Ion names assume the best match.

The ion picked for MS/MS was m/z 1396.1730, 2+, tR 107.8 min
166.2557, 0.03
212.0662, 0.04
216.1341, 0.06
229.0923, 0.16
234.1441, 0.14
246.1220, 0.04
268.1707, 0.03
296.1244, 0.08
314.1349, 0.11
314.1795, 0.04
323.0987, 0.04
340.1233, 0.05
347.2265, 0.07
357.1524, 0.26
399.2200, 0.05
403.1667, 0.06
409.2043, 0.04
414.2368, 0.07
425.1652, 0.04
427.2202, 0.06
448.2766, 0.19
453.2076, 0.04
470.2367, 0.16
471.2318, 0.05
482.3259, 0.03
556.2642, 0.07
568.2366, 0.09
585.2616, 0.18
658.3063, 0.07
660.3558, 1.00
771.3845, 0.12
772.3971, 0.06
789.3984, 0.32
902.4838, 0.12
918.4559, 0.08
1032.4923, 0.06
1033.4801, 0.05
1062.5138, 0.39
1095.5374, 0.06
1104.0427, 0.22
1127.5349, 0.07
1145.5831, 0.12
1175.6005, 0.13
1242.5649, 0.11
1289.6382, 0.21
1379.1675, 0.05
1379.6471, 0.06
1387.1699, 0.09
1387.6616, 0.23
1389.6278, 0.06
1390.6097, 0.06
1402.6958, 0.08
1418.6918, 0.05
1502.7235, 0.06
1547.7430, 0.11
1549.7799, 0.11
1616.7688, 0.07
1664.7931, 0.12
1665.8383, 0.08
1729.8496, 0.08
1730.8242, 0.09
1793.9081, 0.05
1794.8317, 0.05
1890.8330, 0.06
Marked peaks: 234.14 = y2; 347.23 = y3; 448.28 = y4; 660.36 = y6; 789.40 = y7; 902.48 = y8; 1062.51 = y9; 1175.60 = y10; 1289.64 = y11; 1549.78 = y13; 1104.04 = y19++; 229.09 = b2; 357.15 = b3; 470.24 = b4; 585.26 = b5; 1127.53 = b10; 1242.56 = b11; 1389.63 = b12; 1502.72 = b13; 1616.77 = b14; 1729.85 = b15; 216.13 = y2-H2O; 771.38 = y7-H2O; 1095.54 = y19-NH3++; 212.07 = b2-NH3; 340.12 = b3-NH3; 453.21 = b4-NH3; 568.24 = b5-NH3; 1387.17 = precursor-H2O++; 1387.66 = precursor-NH3++; 296.12 = DPT-H2O internal; 314.13 = DPT internal; 403.17 = C(cam)IE internal; 414.24 = PTSK internal; 427.22 = LDPT internal; 658.31 = PTSKED internal
Plausible peptides:
#1 NNQLDPTSKEDFLNIC(cam)IEPDTISK - 99%
Modified residues: carbamidomethylation on C16
Calculated mass: 2790.3382 Da
Precursor error: -2.4 ppm
Explained intensity: 76%
Cleavages seen: 16 of 23
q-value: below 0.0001
Protein match: Acylglycerol kinase, mitochondrial (AGK, Q53H12)
Protein positions: 319-342
Taxon: Homo sapiens

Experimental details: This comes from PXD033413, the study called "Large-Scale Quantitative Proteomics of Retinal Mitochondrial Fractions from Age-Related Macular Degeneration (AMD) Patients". The sample was prepared from Homo sapiens. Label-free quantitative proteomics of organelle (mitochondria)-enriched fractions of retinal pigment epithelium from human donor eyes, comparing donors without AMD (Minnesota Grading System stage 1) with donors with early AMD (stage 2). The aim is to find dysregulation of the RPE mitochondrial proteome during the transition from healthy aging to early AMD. Sample details: material: retinal pigment epithelium, organelle-enriched fraction; clinical group: early AMD (Minnesota Grading System stage 2). Digest: trypsin. Acquisition instrument: Orbitrap Fusion Lumos.